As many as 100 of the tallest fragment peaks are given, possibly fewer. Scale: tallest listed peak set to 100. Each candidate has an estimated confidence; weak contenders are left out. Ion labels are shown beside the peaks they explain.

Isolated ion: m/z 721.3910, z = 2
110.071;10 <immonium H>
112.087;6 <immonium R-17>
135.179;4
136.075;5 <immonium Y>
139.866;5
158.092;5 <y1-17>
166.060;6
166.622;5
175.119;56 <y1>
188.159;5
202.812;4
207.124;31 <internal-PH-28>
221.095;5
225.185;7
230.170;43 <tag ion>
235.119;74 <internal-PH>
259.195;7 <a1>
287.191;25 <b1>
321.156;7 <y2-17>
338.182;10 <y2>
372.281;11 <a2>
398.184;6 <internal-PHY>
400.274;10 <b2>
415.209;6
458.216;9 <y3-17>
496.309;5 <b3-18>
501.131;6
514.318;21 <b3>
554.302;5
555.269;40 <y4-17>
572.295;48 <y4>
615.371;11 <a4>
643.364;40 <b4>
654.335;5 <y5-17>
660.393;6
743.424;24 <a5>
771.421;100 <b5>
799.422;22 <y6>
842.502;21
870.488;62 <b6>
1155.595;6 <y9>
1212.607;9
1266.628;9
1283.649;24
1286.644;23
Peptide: [TMT6plex]-GLNEQVPHYR 99%
Chemical formula: C61[13C]4H101N18[15N]O18; Calculated monoisotopic mass: 1440.7677 Da; Mass error: -0.1 ppm; Matched intensity: 82%; Bonds covered: 8 of 9; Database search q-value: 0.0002; Protein: Casein kinase II subunit beta (CSNK2B, P67870); Precursor neutral mass: 1440.767 Da; Specificity: one end was not made by the enzyme; Order taken from the database: P7-H8

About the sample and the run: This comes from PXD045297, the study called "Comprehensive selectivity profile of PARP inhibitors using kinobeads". Taxonomy: Homo sapiens. Sample conditions: material: lysate mix of HEK293, K-562, HepG2 cells and placenta; method: kinobeads pull-down, TMT labelled. Proteins were digested with trypsin.